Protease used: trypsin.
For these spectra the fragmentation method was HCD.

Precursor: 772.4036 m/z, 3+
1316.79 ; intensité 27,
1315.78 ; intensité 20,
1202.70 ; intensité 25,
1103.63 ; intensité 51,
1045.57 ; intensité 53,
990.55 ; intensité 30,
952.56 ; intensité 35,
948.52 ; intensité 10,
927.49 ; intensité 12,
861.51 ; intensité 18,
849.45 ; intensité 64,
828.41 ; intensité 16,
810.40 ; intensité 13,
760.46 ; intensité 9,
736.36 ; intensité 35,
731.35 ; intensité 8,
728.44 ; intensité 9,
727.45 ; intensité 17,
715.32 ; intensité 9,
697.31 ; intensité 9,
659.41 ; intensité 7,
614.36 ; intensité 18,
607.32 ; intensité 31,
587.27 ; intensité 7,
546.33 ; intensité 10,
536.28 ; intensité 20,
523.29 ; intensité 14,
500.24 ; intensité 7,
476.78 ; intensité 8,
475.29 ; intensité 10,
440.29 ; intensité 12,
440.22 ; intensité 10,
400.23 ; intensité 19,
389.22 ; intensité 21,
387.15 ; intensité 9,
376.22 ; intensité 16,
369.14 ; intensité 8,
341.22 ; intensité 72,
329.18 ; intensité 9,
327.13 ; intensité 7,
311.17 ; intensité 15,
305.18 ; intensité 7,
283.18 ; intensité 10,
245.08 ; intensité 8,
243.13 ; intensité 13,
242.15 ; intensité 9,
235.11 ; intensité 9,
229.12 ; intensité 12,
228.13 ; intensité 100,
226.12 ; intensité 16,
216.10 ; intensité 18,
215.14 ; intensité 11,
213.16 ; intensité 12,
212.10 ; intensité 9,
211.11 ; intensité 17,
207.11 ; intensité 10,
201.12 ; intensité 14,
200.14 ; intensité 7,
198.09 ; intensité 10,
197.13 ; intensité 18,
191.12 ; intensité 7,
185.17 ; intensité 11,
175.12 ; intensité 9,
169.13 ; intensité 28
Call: GGTLEEQIVQTNPVLEAFGNAK (very strong)
Modified residues: none | Chemical formula: C101H163N27O35 | Theoretical neutral mass: 2314.1805 Da | Error: +3.7 ppm | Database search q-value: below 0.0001 | Order taken from the database: G1-T3, Q10-N12, G19-K22
Peak identities: 198.09 = b3-H2O, 200.14 = y2-H2O, 201.12 = y2-NH3, 216.10 = b3, 311.17 = b4-H2O, 329.18 = b4, 369.14 = internal-EEQ-H2O, 387.15 = internal-EEQ, 389.22 = y4, 440.22 = b5-H2O, 500.24 = internal-LEEQ, 523.29 = y10++, 536.28 = y5, 587.27 = b6, 607.32 = y6, 697.31 = b7-H2O, 715.32 = b7, 736.36 = y7, 810.40 = b8-H2O, 828.41 = b8, 849.45 = y8, 927.49 = b9, 948.52 = y9, 1045.57 = y10
Probably co-isolated: VQLVIETTLAVAGTK, 2+, precursor 771.96. Ions: 228.13 = b2, 305.18 = y3, 341.22 = b3, 376.22 = y4, 440.29 = b4, 475.29 = y5, 659.41 = y7, 760.46 = y8, 990.55 = y10, 1103.63 = y11, 1202.70 = y12, 1315.78 = y13